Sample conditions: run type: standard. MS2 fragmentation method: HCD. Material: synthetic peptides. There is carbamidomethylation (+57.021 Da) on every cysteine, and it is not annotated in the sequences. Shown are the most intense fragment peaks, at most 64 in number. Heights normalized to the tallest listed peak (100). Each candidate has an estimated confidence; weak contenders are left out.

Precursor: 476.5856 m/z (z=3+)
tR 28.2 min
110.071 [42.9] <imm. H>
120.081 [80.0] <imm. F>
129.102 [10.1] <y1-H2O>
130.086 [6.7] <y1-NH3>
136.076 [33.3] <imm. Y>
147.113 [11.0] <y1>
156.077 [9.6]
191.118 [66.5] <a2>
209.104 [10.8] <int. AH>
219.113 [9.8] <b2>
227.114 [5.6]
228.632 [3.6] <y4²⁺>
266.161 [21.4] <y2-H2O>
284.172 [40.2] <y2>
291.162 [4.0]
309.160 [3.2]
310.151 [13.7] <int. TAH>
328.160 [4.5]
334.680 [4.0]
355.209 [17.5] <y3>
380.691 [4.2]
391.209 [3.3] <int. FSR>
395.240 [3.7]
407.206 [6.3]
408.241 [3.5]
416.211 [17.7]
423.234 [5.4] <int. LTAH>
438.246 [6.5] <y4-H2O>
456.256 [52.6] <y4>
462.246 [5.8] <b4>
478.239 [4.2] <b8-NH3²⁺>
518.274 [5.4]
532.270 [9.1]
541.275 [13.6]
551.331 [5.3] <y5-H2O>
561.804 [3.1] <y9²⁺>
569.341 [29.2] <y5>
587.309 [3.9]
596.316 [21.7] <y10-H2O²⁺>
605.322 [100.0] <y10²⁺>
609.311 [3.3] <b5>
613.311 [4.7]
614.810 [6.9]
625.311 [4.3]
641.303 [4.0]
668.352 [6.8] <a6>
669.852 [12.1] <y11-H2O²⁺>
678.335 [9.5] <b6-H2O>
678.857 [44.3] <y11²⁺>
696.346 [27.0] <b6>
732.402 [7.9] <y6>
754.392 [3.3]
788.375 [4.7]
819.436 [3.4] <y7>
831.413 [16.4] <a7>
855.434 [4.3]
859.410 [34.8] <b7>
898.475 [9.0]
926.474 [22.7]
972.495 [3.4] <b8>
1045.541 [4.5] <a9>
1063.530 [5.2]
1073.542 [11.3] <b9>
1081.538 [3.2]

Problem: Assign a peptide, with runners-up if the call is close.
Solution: AFSRFSYLTAHK
Reliability: very high, 99%
Other possibilities: nothing close

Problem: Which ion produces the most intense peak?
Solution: mz=605.322; ion=y10²⁺; description=the last 10 residues (SRFSYLTAHK), charge 2+

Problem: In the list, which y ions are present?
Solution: y1, y2, y3, y4, y5, y6, y7, y9, y10 and y11.

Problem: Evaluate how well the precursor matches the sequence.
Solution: Taking 476.5859 as the calculated m/z, the error equals -0.5 ppm.

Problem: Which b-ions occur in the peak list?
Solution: b2, b4, b5, b6, b7, b8 and b9.